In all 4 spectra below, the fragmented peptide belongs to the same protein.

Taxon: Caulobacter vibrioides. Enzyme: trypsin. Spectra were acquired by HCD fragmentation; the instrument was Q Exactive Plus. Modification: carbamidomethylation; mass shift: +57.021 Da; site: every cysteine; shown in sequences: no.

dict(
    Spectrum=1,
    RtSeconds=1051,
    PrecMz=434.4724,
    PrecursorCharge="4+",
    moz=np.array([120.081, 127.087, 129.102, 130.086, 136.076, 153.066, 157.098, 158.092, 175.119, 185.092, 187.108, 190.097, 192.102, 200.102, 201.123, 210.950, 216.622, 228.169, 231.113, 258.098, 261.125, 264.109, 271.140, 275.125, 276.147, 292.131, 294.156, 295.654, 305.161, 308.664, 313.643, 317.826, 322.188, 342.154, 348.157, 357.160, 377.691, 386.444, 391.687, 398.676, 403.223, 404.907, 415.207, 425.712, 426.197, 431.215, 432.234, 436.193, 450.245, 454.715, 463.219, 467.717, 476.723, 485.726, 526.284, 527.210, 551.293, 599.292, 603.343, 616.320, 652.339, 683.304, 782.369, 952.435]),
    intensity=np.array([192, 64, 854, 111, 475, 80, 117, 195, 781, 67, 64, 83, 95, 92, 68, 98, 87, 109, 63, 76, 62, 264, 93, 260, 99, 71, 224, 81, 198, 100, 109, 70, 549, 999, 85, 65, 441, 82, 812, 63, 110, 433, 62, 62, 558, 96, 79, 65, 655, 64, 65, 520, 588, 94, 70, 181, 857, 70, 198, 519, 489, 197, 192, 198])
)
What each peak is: 175.119 y1, 322.188 y2, 450.245 y3, 551.293 y4, 276.147 y4++, 652.339 y5, 157.098 b2, 294.156 b3, 431.215 b4, 190.097 b5+++, 683.304 b6, 342.154 b6++, 782.369 b7, 391.687 b7++, 485.726 b9++, 158.092 y1-NH3, 305.161 y2-NH3, 432.234 y3-H2O, 426.197 b8-H2O++, 952.435 b9-H2O, 476.723 b9-H2O++, 129.102 a2, 403.223 a4, 187.108 VS internal, 275.125 HH internal, 527.210 HHHD internal, 120.081 imm(F)
Top hit: GVHHHDVSTITTQFR (0.99)

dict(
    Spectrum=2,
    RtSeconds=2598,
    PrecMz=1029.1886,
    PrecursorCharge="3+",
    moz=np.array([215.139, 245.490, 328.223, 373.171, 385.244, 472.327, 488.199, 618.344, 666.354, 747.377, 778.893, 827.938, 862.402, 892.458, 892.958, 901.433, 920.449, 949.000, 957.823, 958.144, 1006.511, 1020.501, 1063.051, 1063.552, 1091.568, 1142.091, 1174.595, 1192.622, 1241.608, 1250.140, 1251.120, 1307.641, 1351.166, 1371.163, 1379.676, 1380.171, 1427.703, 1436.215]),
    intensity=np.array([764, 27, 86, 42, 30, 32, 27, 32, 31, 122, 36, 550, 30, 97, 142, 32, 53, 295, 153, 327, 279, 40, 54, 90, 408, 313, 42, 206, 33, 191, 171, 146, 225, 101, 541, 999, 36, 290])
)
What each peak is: 618.344 y6, 747.377 y7, 862.402 y8, 1174.595 y11, 827.938 y15++, 892.458 y16++, 949.000 y17++, 1006.511 y18++, 1063.051 y19++, 1091.568 y20++, 1142.091 y21++, 1192.622 y22++, 1250.140 y23++, 1307.641 y24++, 1351.166 y25++, 1379.676 y26++, 1436.215 y27++, 215.139 b2, 328.223 b3, 385.244 b4, 1371.163 b26++, 1241.608 y23-NH3++, 1427.703 y27-NH3++, 373.171 KDE internal, 892.958 y16++ isotope, 1063.552 y19++ isotope, 1380.171 y26++ isotope
Top hit: TLIGSDDTTGLDLEPVQRPSKDEAMAAVR (0.99)

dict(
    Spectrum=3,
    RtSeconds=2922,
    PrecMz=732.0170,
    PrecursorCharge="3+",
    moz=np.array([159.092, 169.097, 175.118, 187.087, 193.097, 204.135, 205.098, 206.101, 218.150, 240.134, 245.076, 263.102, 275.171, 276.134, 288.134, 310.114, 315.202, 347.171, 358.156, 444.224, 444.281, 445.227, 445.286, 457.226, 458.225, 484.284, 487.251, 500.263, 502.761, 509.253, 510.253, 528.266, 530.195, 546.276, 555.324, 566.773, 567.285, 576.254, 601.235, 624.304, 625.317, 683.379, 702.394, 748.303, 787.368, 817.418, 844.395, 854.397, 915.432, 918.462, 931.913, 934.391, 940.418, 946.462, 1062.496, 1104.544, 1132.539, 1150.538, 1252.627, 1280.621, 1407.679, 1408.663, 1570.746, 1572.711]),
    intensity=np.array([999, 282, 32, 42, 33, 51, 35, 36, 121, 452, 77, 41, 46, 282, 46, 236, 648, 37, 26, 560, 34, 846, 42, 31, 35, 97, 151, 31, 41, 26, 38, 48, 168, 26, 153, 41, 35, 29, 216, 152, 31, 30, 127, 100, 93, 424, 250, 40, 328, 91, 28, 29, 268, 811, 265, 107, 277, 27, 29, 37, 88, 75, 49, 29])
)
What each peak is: 218.150 y2, 315.202 y3, 487.251 y5, 624.304 y6, 787.368 y7, 844.395 y8, 915.432 y9, 458.225 y9++, 1062.496 y10, 484.284 b4, 555.324 b5, 702.394 b6, 817.418 b7, 946.462 b8, 1132.539 b9, 566.773 b9++, 1407.679 b12, 1570.746 b13, 854.397 b14++, 940.418 b16++, 931.913 b16-NH3++, 918.462 a8, 1104.544 a9, 169.097 PA internal, 245.076 DE internal, 263.102 FD internal, 276.134 FAG internal, 310.114 HGD internal, 159.092 imm(W)
Top hit: RVVEAFDEWFAGYHGDPAK (0.99)

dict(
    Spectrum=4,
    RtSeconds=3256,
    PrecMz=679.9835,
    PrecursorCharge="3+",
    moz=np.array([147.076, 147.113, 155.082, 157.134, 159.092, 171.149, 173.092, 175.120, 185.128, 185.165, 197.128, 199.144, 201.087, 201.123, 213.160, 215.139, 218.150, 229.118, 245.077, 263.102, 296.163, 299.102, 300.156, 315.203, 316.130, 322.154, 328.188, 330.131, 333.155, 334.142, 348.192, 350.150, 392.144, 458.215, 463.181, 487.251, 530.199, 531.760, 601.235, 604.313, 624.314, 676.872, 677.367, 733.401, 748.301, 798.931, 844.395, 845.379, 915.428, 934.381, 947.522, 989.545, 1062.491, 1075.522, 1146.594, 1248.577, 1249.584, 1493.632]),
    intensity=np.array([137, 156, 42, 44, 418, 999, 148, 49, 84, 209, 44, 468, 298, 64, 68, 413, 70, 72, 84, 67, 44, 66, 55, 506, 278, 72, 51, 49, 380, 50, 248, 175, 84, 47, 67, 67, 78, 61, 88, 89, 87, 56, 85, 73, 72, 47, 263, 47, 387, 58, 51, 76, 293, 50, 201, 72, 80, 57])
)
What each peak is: 147.113 y1, 218.150 y2, 315.203 y3, 487.251 y5, 624.314 y6, 844.395 y8, 915.428 y9, 458.215 y9++, 1062.491 y10, 531.760 y10++, 1248.577 y11, 199.144 b2, 328.188 b3, 201.123 y2-NH3, 171.149 a2, 173.092 EA-CO internal, 201.087 EA internal, 229.118 VE internal, 245.077 DE internal, 263.102 FD internal, 300.156 VEA internal, 316.130 EW internal, 334.142 AFD internal, 392.144 FDE internal, 463.181 EAFD internal, 159.092 imm(W), 1249.584 y11 isotope
Top hit: VVEAFDEWFAGYHGDPAK (0.99)

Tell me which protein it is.
GTP cyclohydrolase 1 (folE, Q9AAY3).

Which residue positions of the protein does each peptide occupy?
TLIGSDDTTGLDLEPVQRPSKDEAMAAVR (9-37), RVVEAFDEWFAGYHGDPAK (58-76), VVEAFDEWFAGYHGDPAK (59-76), GVHHHDVSTITTQFR (179-193).

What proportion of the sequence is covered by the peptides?
Coverage = 63/212 residues = 30%.